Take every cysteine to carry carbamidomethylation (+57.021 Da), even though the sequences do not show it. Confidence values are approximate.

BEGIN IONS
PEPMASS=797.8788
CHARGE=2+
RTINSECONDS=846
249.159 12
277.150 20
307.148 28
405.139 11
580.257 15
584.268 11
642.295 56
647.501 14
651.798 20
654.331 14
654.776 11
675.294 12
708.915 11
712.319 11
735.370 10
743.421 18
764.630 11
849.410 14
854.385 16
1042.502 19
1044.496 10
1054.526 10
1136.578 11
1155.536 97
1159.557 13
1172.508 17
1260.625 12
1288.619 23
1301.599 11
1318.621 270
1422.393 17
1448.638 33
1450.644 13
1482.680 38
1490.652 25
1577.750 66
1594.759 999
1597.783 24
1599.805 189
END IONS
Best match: IYYNGDKVTYACK
Estimated confidence: secure
Bond coverage: 6 of 12; Protein match: Coagulation factor XIII B chain (F13B, P05160); Location: 353-365; Taxon: Homo sapiens; Observed mass: 1593.743 Da; Order not shown by the fragments: I1-Y2, N4-V8, Y10-A11
Peak labels: {"307.15": "y2 +CK", "642.30": "y5 +TYA", "1155.54": "y10", "1318.62": "y11 +Y", "277.15": "b2 +IY", "1054.53": "b9", "1288.62": "b11 +YA", "1448.64": "b12 +C", "1301.60": "y11-17", "249.16": "a2", "1260.63": "a11", "1594.76": "p"}

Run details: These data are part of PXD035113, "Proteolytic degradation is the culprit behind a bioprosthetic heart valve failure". Material from Homo sapiens was analysed. Protein digestion was performed with trypsin. Spectrometer: maXis.